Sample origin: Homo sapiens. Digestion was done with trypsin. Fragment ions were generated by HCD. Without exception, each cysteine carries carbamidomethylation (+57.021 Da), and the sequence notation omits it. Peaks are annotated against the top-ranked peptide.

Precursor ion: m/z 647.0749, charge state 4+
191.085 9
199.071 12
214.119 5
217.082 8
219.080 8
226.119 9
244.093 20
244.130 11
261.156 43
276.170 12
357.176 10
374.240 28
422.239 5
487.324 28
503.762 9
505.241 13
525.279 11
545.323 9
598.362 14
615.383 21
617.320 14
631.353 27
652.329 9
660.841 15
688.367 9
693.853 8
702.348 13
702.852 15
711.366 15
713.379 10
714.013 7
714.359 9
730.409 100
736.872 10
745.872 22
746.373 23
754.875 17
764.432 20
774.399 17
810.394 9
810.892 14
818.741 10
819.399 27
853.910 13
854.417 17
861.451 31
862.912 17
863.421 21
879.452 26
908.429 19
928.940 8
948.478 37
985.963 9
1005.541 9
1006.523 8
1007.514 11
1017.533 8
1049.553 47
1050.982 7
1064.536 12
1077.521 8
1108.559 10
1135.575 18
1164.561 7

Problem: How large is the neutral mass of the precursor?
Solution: Result 2584.270 Da; calc: (m/z − 1.00728) × 4.

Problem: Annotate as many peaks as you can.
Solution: {"y2": 261.156, "y3": 374.240, "y4": 487.324, "y5": 615.383, "y6": 730.409, "y7": 861.451, "y8": 948.478, "y9": 1077.521, "y10": 1164.561, "b2": 276.170, "b4": 505.241, "b8": 1049.553, "b8²⁺": 525.279, "b10²⁺": 617.320, "b11²⁺": 660.841, "b12²⁺": 711.366, "b13²⁺": 754.875, "b14²⁺": 819.399, "b15²⁺": 862.912, "y2-NH3": 244.130, "y5-NH3": 598.362, "y6-NH3": 713.379, "b11-NH3²⁺": 652.329, "b12-NH3²⁺": 702.852, "b13-H2O²⁺": 745.872, "b13-NH3²⁺": 746.373, "b14-H2O²⁺": 810.394, "b14-NH3²⁺": 810.892, "b15-H2O²⁺": 853.910, "int. SM-CO": 191.085, "int. SE-H2O": 199.071, "int. SE": 217.082, "int. SM": 219.080, "int. QP": 226.119, "int. DQ": 244.093, "int. DQL": 357.176, "int. FRLQ": 545.323, "b15-H2O²⁺+i": 854.417, "b15²⁺+i": 863.421}

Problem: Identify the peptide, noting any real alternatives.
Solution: FKNDFRLQPSSTSESMDQLLNK (firm, 99%)

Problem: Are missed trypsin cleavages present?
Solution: Total missed: 2 (after K2 and R6).

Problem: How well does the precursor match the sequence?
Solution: The expected m/z is 647.0721, making the error +4.4 ppm.

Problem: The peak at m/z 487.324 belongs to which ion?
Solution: It is y4 at m/z 487.324: the last 4 residues (LLNK), charge 1+.